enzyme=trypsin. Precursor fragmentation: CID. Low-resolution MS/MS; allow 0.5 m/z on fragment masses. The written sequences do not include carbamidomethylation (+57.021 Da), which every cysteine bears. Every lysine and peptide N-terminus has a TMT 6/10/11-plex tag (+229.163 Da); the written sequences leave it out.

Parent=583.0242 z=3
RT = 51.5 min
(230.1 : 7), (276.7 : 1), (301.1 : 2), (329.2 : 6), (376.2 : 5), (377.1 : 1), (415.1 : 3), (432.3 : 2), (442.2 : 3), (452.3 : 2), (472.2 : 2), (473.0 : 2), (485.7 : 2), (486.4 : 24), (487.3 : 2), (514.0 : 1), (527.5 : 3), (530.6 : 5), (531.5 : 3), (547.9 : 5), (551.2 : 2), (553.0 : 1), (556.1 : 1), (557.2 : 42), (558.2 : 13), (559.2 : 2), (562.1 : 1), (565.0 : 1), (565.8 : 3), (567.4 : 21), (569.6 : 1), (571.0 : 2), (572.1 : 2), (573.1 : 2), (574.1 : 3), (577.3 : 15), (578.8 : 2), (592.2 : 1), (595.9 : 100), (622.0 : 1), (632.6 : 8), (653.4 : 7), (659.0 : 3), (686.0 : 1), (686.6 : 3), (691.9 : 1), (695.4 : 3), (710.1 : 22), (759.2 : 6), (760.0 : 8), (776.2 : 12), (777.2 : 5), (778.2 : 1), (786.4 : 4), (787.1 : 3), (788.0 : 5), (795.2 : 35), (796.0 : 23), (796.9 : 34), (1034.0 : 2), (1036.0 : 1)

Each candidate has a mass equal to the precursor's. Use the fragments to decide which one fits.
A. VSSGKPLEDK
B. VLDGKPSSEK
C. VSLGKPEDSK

Option: B; peptide: VLDGKPSSEK. Matched b and y ions by option: 4 for A, 14 for B and 6 for C.

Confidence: confident
Peak annotations: y1 (376.2); y5 (776.2); y6++ (567.4); y7++ (595.9); y8++ (653.4); y9++ (710.1); b1 (329.2); b2 (442.2); b3 (557.2); b5++ (486.4); precursor-H2O+++ (577.3); y1 M+1 (377.1); b3 M+1 (558.2); y5 M+1 (777.2)